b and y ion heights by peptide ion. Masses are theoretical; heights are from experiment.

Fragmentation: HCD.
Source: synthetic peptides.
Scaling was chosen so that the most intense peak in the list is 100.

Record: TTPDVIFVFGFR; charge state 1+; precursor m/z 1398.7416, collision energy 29
175.119	12	y1
322.187	3	y2
379.209	5	y3
514.251	4	b5
526.277	7	y4
625.346	3	y5
627.335	5	b6
772.414	6	y6
774.403	8	b7
873.472	6	b8
885.498	5	y7
984.567	100	y8
1020.540	3	b9
1099.594	2	y9
1196.646	7	y10

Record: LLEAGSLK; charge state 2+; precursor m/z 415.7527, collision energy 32
147.113	14	y1
227.175	23	b2
260.197	17	y2
347.229	8	y3
356.218	2	b3
359.211	1	y7^2+
404.250	17	y4
475.287	37	y5
604.330	100	y6
717.414	42	y7

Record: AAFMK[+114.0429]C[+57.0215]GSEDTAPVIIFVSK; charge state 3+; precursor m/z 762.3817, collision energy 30
143.081	10	b2
147.113	4	y1
234.145	9	y2
290.150	26	b3
333.213	7	y3
421.190	2	b4
451.789	52	y8^2+
480.282	16	y4
487.308	2	y9^2+
593.366	17	y5
656.768	4	b11^2+
663.328	9	b5
706.450	30	y6
805.518	13	y7
823.359	2	b6
902.571	100	y8
932.977	9	y16^2+
967.412	2	b8
998.498	2	y17^2+
1074.656	4	y10
1189.683	4	y11
1211.482	3	b10
1312.530	2	b11
1383.567	5	b12
1622.809	2	y15

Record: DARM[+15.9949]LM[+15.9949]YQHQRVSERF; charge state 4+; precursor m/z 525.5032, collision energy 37
166.086	36	y1
187.071	7	b2
226.119	5	y3^2+
245.608	7	b4^2+
302.150	7	b5^2+
322.187	13	y2
343.172	15	b3
353.521	12	y8^3+
375.667	5	b6^2+
397.219	5	y6^2+
450.562	5	y10^3+
451.230	4	y3
461.249	31	y7^2+
490.208	17	b4
529.778	100	y8^2+
538.262	8	y4
593.807	59	y9^2+
603.292	27	b5
637.330	9	y5
638.314	7	y14^3+
675.339	63	y10^2+
748.857	3	y11^2+
750.327	8	b6

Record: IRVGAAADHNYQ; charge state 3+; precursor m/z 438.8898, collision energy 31
147.076	18	y1
270.192	5	b2
284.682	3	b6^2+
310.140	2	y2
426.282	10	b4
446.243	39	b9^2+
497.319	39	b5
503.265	100	b10^2+
568.357	21	b6
584.797	22	b11^2+
639.394	4	b7
676.269	4	y5
747.306	3	y6
754.421	34	b8
891.480	5	b9

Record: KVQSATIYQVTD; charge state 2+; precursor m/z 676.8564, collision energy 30
134.045	5	y1
228.171	3	b2
235.092	100	y2
334.161	13	y3
356.229	11	b3
364.719	5	b7^2+
443.261	2	b4
446.250	21	b8^2+
462.219	6	y4
510.280	15	b9^2+
514.298	10	b5
559.814	10	b10^2+
610.338	15	b11^2+
615.346	16	b6
625.283	4	y5
728.430	93	b7
891.493	39	b8
1019.552	66	b9
1118.620	26	b10

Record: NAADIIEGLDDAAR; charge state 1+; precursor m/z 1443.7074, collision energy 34
175.119	40	y1
186.087	6	b2
246.156	6	y2
317.193	100	y3
372.151	31	b4
432.220	80	y4
485.235	20	b5
598.320	7	b6
717.353	53	y7
846.395	6	y8
959.479	5	y9
1072.563	83	y10
1187.590	9	y11

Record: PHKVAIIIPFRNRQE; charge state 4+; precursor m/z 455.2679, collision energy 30
148.060	2	y1
231.645	3	b4^2+
235.119	11	b2
267.163	4	b5^2+
316.167	3	y7^3+
323.705	10	b6^2+
363.214	5	b3
380.247	6	b7^2+
425.220	2	y6^2+
436.789	1	b8^2+
462.282	5	b4
473.746	100	y7^2+
528.651	2	y13^3+
530.288	49	y8^2+
533.319	8	b5
574.337	17	y14^3+
586.830	77	y9^2+
643.372	15	y10^2+
646.404	9	b6
678.891	11	y11^2+
728.425	10	y12^2+
759.488	6	b7
792.473	3	y13^2+

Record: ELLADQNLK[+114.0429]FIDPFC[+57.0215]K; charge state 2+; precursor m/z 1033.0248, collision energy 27
147.113	2	y1
243.134	19	b2
307.143	17	y2
356.218	12	b3
427.255	4	b4
454.212	3	y3
551.265	100	y4
666.292	35	y5
670.341	4	b6
762.387	4	y11^2+
779.376	14	y6
784.384	8	b7
819.901	5	y12^2+
855.419	11	y13^2+
897.468	12	b8
911.961	9	y14^2+
926.444	44	y7
1139.605	12	b9
1168.582	24	y8
1281.666	9	y9
1395.709	12	y10
1399.758	7	b11
1514.785	14	b12
1523.767	5	y11
1638.794	8	y12
1709.832	6	y13

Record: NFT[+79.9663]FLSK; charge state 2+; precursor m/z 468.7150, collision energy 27
147.113	58	y1
234.145	100	y2
262.119	43	b2
347.229	50	y3
411.694	47	y6^2+
443.133	16	b3
494.297	90	y4
590.201	5	b4
675.311	51	y5
822.380	23	y6